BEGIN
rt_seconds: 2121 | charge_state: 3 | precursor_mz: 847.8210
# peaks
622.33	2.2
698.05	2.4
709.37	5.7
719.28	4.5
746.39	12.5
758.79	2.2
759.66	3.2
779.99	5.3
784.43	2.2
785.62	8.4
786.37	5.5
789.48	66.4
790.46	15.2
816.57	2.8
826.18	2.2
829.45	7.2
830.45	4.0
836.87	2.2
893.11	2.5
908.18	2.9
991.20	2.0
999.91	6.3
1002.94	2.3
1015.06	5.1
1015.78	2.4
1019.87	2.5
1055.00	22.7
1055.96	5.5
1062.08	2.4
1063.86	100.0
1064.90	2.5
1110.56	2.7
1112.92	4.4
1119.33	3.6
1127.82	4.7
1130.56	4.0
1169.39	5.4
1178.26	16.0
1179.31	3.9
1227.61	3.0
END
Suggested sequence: SVTQPTATTRLAALNQQLTKTLGK (0.90)
Chemical formula: C109H193N33O36
Calculated mass: 2540.4286 Da
Precursor mass error: +4.9 ppm
Backbone bonds with an ion: 6 of 23
From protein: Lipoprotein (lp_1812, F9UPF5)
Neutral mass: 2540.441 Da
Assigned peaks: 1063.86 y20²⁺; 1055.00 y20-H2O²⁺ or y20-NH3²⁺; 1178.26 y22²⁺; 746.39 y21-H2O³⁺ or y21-NH3³⁺; 786.37 b8; 1015.06 y19²⁺; 1127.82 y21²⁺; 1130.56 y10

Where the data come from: The analysed material came from Lactiplantibacillus plantarum WCFS1. The digesting enzyme was trypsin. Spectra were acquired by CID fragmentation; the instrument was LTQ Orbitrap. Expect fragment mass errors of up to 0.5 m/z.